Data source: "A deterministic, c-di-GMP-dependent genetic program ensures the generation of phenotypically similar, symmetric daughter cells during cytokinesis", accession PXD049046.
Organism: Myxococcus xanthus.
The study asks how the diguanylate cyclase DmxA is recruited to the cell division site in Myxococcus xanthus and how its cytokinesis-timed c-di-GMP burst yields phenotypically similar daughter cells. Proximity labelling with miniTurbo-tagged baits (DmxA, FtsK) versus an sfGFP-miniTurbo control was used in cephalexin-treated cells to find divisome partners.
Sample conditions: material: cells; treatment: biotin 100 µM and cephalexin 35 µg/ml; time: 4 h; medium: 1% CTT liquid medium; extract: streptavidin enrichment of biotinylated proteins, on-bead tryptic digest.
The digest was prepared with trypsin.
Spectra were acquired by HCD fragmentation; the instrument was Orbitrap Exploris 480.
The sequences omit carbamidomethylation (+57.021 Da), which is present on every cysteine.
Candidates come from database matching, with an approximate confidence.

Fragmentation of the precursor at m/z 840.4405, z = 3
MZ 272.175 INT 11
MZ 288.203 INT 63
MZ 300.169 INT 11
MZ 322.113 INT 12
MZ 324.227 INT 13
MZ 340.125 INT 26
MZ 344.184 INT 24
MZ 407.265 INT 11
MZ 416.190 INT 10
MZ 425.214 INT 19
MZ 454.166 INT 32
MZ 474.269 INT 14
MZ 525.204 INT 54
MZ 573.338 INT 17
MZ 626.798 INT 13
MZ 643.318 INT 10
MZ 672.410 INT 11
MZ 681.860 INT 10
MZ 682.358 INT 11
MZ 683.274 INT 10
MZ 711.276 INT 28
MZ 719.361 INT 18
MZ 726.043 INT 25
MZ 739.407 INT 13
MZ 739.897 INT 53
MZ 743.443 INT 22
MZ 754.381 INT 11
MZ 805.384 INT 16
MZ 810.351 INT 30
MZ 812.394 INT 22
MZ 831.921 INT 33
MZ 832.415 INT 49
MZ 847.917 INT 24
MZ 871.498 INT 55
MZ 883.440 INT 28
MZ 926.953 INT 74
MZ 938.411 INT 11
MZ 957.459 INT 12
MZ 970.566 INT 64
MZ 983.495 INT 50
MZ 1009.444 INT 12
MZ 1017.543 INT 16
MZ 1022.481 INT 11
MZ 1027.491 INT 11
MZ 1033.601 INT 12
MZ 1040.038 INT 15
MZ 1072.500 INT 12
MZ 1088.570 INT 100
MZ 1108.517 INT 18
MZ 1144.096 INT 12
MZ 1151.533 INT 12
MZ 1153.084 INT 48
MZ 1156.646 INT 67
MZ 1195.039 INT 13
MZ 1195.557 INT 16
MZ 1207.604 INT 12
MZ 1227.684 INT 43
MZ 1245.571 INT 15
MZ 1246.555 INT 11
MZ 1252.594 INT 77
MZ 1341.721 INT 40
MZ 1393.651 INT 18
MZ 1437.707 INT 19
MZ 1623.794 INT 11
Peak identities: 324.227 internal PII; 344.184 b3; 416.190 internal SAAW; 425.214 y3; 626.798 y10 2+; 719.361 y12 2+; 726.043 y19 3+; 754.381 y6; 812.394 y13 2+; 847.917 y14 2+; 883.440 y15 2+; 926.953 y16 2+; 983.495 y17 2+; 1027.491 y8; 1040.038 y18 2+; 1088.570 y19 2+; 1153.084 y20 2+; 1252.594 y10; 1437.707 y12; 1623.794 y13
Proposed sequence: TIEPIISAAWGKPQSWTLDSYR
Estimated probability: 90%
Other possibilities: none in contention
Modified residues: none; Monoisotopic mass: 2518.2856 Da; Backbone bonds with an ion: 13 of 21; Precursor neutral mass: 2518.300 Da
Probably mixed in: SDHNAWVQAVVADLR, 2+, precursor 840.93. Ions: 288.203 y2; 340.125 b3; 454.166 b4; 474.269 y4; 525.204 b5; 573.338 y5; 743.443 y7; 810.351 b7; 871.498 y8; 938.411 b8; 970.566 y9; 1009.444 b9; 1108.517 b10; 1156.646 y10; 1227.684 y11; 1341.721 y12; 1393.651 b13